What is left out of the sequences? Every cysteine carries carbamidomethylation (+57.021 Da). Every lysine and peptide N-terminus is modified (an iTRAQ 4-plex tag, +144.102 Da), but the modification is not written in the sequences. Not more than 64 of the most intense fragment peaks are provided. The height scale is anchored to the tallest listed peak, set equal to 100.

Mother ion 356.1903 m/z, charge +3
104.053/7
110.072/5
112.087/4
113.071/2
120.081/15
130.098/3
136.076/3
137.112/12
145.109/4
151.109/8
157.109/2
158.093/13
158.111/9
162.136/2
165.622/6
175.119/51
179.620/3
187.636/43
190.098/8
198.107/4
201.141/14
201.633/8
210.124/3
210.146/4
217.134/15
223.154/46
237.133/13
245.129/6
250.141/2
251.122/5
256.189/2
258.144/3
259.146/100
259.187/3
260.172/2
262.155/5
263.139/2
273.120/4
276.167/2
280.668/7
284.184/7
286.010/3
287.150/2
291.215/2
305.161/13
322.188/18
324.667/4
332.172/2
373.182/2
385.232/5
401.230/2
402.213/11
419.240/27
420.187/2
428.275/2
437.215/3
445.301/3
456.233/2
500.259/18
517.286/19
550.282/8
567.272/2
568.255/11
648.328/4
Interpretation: RTDMPFR 99%
Elemental formula: C43[13C]3H75N14[15N]O12S
Calculated mass: 1065.5511 Da
Mass error: -1.9 ppm
From protein: Alpha-N-acetylgalactosaminidase (Naga, Q9QWR8)
Location: 344-350
Organism: Mus musculus
Precursor neutral mass: 1065.549 Da
Stretches of unproven order: none
Marked peaks: 104.053 = immonium M | 112.087 = immonium R-17 | 120.081 = immonium F | 145.109 = tag ion | 151.109 = b1^2+ | 157.109 = y1-18 | 158.093 = y1-17 | 175.119 = y1 | 201.633 = b2^2+ | 210.124 = y3^2+ | 217.134 = internal-PF-28 | 245.129 = internal-PF | 250.141 = b3-18^2+ | 259.146 = b3^2+ | 305.161 = y2-17 | 322.188 = y2 | 324.667 = b4^2+ | 385.232 = b2-17 | 401.230 = y3-18 | 402.213 = y3-17 | 419.240 = y3 | 500.259 = b3-17 | 517.286 = b3 | 550.282 = y4 | 648.328 = b4

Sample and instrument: The biological source of the sample is Mus musculus. Recorded for this sample: material: sperm; itraq mix: Cmtm4 knockout and wild type. Digested with trypsin. The instrument was Q Exactive.